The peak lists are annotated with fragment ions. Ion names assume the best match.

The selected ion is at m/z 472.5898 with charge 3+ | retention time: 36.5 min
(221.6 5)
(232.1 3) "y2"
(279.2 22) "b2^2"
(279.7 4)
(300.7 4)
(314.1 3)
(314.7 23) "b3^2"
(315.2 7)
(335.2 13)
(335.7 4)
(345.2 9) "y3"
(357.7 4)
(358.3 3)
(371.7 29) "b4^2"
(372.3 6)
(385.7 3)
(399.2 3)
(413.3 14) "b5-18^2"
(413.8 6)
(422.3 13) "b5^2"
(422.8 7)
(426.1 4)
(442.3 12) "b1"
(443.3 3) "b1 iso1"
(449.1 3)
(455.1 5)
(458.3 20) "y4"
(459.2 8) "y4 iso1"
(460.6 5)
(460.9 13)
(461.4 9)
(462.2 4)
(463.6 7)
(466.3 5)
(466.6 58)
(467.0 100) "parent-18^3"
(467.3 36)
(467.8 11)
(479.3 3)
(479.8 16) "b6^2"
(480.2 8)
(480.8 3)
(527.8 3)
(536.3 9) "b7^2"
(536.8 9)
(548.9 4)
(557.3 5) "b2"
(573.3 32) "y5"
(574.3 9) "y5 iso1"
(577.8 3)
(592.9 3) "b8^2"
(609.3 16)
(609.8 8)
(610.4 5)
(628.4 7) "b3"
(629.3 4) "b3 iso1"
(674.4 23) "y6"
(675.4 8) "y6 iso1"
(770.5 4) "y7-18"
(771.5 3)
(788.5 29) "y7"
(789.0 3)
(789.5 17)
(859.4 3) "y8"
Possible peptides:
  (tmtpro)-HDANTDLIGR | confident
Modified residues: a TMTpro tag on the N-terminus
Elemental formula: C53[13C]7H99N17[15N]2O20
Calculated mass: 1414.7489 Da
Precursor mass error: -1.0 ppm
Organism: Macaca mulatta
Order not fixed by the main ion series: G9-R10

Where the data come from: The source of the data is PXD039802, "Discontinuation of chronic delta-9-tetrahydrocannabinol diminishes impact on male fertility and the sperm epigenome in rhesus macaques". Taxonomy: Macaca mulatta. Recorded for this sample: run type: fraction series; material: seminal fluid; mixed conditions: pre-THC, moderate THC, heavy THC and post-discontinuation samples plus pooled reference. enzyme=trypsin. MS/MS acquired on Orbitrap Fusion. The fragment scans are low resolution (about ±0.5 m/z).